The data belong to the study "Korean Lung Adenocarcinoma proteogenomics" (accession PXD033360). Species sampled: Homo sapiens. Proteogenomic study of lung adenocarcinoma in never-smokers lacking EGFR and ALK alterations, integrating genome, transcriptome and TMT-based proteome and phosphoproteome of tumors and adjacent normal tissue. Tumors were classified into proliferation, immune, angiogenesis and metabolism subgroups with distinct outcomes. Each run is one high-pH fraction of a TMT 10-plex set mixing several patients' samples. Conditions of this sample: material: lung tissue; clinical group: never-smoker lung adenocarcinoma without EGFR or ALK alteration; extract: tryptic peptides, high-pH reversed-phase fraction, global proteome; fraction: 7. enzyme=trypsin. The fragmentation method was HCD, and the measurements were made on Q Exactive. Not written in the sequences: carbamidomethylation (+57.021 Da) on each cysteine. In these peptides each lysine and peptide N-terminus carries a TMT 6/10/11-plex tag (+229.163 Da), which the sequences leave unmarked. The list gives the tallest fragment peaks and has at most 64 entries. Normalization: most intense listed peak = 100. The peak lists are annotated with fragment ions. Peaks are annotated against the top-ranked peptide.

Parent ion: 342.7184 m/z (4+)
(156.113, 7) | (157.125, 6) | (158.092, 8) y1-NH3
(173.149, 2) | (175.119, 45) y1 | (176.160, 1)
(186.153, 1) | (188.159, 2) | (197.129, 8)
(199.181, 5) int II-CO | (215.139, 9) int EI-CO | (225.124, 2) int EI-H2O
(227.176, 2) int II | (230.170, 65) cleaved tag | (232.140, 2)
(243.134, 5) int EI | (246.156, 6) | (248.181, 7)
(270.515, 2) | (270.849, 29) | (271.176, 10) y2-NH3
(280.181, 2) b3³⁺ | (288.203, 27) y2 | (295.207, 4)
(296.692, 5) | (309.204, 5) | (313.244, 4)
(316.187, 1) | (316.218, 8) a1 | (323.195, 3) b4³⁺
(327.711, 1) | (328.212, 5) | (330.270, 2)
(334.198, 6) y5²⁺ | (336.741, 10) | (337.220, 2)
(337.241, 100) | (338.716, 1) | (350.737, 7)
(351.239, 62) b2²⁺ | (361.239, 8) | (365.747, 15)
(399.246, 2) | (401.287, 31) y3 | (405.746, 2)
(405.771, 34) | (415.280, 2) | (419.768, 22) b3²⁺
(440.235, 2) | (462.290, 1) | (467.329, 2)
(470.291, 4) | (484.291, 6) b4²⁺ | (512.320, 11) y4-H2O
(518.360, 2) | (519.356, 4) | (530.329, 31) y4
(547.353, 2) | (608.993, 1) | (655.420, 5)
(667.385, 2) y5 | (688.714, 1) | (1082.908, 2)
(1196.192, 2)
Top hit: NKHEIIR [almost certain]
PTMs: only the fixed ones
Calculated monoisotopic mass: 1366.8451 Da
Backbone bonds with an ion: 5 of 6
Protein match: Protein diaphanous homolog 1 (DIAPH1, O60610)
Taxon: Homo sapiens
Observed mass: 1366.844 Da